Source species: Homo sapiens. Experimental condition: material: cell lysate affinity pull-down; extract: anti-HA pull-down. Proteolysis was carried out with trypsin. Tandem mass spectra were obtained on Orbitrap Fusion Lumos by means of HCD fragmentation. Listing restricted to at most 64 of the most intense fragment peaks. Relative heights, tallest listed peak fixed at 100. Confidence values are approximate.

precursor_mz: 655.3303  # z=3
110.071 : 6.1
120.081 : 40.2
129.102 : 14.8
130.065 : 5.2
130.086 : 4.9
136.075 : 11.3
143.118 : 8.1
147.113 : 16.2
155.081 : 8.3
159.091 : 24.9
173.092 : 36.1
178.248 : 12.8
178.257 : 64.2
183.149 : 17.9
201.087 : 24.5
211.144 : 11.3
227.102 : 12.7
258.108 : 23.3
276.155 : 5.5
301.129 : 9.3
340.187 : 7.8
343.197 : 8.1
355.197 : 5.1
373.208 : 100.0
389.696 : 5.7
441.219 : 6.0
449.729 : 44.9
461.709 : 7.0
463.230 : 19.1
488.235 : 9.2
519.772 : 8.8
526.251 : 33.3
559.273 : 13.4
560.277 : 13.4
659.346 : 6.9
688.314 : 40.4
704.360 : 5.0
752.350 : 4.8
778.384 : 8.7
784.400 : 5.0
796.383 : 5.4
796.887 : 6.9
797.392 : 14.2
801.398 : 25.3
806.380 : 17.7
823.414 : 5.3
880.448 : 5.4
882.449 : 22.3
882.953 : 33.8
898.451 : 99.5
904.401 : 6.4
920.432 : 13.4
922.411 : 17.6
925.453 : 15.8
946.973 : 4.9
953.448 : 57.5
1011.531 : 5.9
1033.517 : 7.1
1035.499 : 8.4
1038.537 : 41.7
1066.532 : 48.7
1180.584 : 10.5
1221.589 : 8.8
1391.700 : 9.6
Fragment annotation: nothing assigned
Putative IDs: not identified